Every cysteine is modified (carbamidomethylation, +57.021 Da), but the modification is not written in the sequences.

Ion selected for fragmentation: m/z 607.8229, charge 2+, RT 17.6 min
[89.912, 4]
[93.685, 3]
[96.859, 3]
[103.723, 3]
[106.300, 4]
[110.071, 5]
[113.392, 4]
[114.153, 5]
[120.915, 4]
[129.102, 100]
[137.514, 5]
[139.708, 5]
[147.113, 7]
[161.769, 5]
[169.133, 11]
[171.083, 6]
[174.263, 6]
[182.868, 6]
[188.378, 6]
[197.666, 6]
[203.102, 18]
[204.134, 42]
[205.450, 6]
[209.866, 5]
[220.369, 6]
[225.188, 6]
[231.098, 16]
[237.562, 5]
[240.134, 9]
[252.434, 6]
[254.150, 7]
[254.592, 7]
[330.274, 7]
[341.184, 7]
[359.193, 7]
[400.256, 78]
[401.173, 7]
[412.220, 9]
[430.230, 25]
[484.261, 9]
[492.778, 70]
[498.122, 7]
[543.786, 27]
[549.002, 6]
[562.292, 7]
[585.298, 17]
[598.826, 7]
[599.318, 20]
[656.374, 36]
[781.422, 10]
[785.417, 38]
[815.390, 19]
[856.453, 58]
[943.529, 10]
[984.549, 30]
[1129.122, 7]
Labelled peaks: [(129.102, "y1-H2O+"), (147.113, "y1+"), (203.102, "a2+"), (204.134, "y2+"), (231.098, "b2+"), (254.150, "internal-PVG"), (341.184, "b3-H2O+"), (359.193, "b3+"), (400.256, "y4+"), (412.220, "b4-H2O+"), (430.230, "b4+"), (484.261, "y10-NH3++"), (492.778, "y10++"), (656.374, "y7+"), (785.417, "y8+"), (815.390, "b8+"), (856.453, "y9+"), (984.549, "y10+")]
Possible sequences:
1. TEKAEGAQPVGK - 0.99
Calculated mass: 1213.6303 Da; Precursor mass error: +0.8 ppm; Backbone bonds with an ion: 7 of 11; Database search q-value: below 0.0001; Observed mass: 1213.631 Da; Residues the ladder does not order: T1-E2, G6-Q8, P9-V10

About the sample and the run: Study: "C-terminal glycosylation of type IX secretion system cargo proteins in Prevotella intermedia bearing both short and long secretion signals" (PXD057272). The sample is from Prevotella intermedia ATCC 25611 = DSM 20706. Experimental condition: strain: ATCC 25611; medium: brain-heart infusion and tryptic soy broth with hemin, vitamin K and cysteine; time: 24 h growth. The peptides result from digestion with trypsin. Instrument | Orbitrap Fusion Lumos.